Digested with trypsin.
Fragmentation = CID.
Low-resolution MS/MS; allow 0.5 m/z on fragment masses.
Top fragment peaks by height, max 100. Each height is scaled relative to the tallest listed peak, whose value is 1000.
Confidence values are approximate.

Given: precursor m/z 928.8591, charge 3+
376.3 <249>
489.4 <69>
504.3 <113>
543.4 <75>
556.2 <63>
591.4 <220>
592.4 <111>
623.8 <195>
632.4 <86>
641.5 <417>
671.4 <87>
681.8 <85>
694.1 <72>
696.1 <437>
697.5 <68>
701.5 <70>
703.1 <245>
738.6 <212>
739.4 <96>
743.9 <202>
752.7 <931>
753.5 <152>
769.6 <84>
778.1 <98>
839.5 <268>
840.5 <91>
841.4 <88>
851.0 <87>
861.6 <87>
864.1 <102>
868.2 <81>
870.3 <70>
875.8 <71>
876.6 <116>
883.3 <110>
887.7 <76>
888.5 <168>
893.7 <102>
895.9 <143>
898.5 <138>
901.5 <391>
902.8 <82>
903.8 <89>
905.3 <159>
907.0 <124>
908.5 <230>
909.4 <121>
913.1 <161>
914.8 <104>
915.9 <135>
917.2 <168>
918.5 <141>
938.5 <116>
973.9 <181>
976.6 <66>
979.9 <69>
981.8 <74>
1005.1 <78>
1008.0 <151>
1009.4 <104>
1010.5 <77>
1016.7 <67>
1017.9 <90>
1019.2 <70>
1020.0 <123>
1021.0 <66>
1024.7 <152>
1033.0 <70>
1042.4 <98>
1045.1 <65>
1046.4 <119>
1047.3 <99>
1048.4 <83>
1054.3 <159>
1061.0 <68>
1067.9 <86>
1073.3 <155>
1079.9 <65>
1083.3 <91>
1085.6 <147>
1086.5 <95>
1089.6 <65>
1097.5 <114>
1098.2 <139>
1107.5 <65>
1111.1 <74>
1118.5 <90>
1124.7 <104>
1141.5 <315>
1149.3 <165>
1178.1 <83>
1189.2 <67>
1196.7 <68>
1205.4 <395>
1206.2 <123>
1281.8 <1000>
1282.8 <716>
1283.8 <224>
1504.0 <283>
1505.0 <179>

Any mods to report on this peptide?
Yes, it bears a TMT 6/10/11-plex tag on K2, oxidation on M17 and a TMT 6/10/11-plex tag on K20.

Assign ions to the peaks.
1281.8 = y9, 752.7 = b11++, 1282.8 = y9 13C, 696.1 = b10++, 641.5 = y9++, 1205.4 = b19++, 1141.5 = b18++, 1504.0 = b11, 839.5 = y5, 376.3 = y1, 591.4 = y3, 738.6 = y4, 973.9 = b15++, 1505.0 = b11 13C, 1085.6 = y7, 938.5 = y6, 504.3 = y2, 592.4 = y3 13C, 739.4 = y4 13C, 1086.5 = y7 13C, 840.5 = y5 13C, 543.4 = y7++

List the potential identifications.
VK(+229.16)DVYVITDQIPVFVTM(+15.99)SQK(+229.16)
Probability correct: 99%